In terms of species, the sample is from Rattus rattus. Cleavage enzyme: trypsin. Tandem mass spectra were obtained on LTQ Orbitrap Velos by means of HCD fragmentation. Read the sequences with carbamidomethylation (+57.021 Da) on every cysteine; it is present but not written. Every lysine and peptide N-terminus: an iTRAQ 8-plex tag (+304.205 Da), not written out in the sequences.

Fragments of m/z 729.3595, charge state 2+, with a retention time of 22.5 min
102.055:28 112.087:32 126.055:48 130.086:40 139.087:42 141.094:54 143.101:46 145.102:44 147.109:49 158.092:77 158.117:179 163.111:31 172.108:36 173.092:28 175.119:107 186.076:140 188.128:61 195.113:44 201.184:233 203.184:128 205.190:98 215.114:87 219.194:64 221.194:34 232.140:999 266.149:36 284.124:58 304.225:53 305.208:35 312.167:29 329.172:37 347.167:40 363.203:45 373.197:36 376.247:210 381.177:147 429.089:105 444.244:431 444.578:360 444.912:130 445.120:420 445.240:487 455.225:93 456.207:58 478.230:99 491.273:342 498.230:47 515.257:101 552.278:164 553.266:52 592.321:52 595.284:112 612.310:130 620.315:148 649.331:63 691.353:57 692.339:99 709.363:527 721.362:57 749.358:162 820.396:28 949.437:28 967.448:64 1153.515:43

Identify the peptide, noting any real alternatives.
  ADEEPPPADGR (0.99)

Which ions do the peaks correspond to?
m/z 102.055: Imm-E
m/z 112.087: Imm-R-NH3
m/z 158.092: y1-NH3+
m/z 175.119: y1+
m/z 195.113: internal PP
m/z 215.114: y2-NH3+
m/z 232.140: y2+
m/z 266.149: internal PPA
m/z 284.124: internal PAD
m/z 305.208: intact tag
m/z 347.167: y3+
m/z 363.203: internal PPPA
m/z 376.247: b1+
m/z 381.177: internal PPAD
m/z 478.230: internal PPPAD
m/z 491.273: b2+
m/z 498.230: y5-NH3+
m/z 515.257: y5+
m/z 592.321: a3+
m/z 595.284: y6-NH3+
m/z 612.310: y6+
m/z 620.315: b3+
m/z 691.353: y7-H2O+
m/z 692.339: y7-NH3+
m/z 709.363: y7+
m/z 721.362: a4+
m/z 749.358: b4+
m/z 820.396: y8-H2O+
m/z 949.437: y9-H2O+
m/z 967.448: y9+

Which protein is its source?
Uncharacterized protein KIAA1143 homolog (Q5RKH3, Rattus norvegicus), residues 84 to 94; number of other genes with the same peptide: 1.

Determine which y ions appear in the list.
y1, y2, y3, y5, y6, y7 and y9.

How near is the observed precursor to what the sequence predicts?
Against the calculated m/z of 729.3623, the error is -3.9 ppm.